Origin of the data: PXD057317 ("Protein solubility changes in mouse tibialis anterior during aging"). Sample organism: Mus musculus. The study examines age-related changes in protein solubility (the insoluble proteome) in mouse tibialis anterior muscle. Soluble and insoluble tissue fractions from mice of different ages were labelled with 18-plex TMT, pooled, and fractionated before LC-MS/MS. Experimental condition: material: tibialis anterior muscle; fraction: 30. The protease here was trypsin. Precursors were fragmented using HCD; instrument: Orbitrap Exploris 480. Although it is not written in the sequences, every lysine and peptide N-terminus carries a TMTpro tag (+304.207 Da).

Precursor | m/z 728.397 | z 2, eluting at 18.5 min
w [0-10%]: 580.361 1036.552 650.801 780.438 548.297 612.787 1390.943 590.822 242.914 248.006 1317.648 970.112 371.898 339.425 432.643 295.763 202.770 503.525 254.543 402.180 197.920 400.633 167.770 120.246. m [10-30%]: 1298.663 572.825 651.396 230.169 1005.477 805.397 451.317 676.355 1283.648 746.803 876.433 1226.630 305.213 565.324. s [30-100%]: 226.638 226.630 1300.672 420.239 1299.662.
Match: DQQEAEK
Estimated probability: 99%
Mods: only the fixed ones; Chemical formula: C49[13C]14H104N12[15N]4O22; Intensity explained: 29%; Source protein: Cytoplasmic dynein 1 heavy chain 1 (Dync1h1, Q9JHU4); Position in protein: 3244-3250; Protein's organism: Mus musculus; Precursor neutral mass: 1454.779 Da; Residues whose order the peaks leave open: none
Peak identities: {"305.213": "intact tag", "420.239": "b1", "451.317": "y1", "548.297": "b2", "580.361": "y2", "651.396": "y3", "676.355": "b3", "780.438": "y4", "805.397": "b4", "876.433": "b5", "1005.477": "b6", "1036.552": "y6"}